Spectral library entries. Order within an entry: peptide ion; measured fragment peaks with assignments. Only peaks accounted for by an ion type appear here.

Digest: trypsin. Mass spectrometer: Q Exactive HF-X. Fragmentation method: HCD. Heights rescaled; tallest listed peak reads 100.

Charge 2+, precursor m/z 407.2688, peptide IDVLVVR
158.094 2 y1-NH3+
175.121 22 y1+
185.167 9 internal VL-CO
199.147 2 internal VV
201.126 100 a2+
213.162 8 internal VL
215.106 2 internal DV
229.121 52 b2+
257.164 8 y2-NH3+
274.190 9 y2+
312.233 3 internal VLV
328.192 11 b3+
356.232 4 y3-NH3+
373.260 36 y3+
486.346 59 y4+
585.415 73 y5+
700.444 86 y6+
Confidence: high

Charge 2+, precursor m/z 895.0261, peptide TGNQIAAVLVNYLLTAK
101.072 4 imm. Q
159.078 7 b2+
214.157 4 internal QI-CO
218.153 7 y2+
242.152 6 internal QI
243.112 18 internal NQ
273.123 23 b3+
300.134 7 internal GNQ
319.202 17 y3+
356.198 4 internal NQI
373.186 5 a4+
383.171 5 b4-H2O+
384.156 19 b4-NH3+
391.201 4 internal NYL
401.183 69 b4+
432.286 16 y4+
486.274 21 a5+
496.257 8 b5-H2O+
497.243 22 b5-NH3+
514.269 29 b5+
545.375 8 y5+
567.298 9 b6-H2O+
568.279 9 b6-NH3+
585.306 9 b6+
638.333 10 b7-H2O+
639.322 12 b7-NH3+
656.342 11 b7+
708.434 6 y6+
737.407 4 b8-H2O+
738.392 9 b8-NH3+
755.412 9 b8+
822.484 22 y7+
844.500 5 y16++
868.489 4 b9+
921.550 31 y8+
1034.636 52 y9+
1133.707 40 y10+
1204.744 51 y11+
1275.783 100 y12+
1388.864 25 y13+
Confidence: high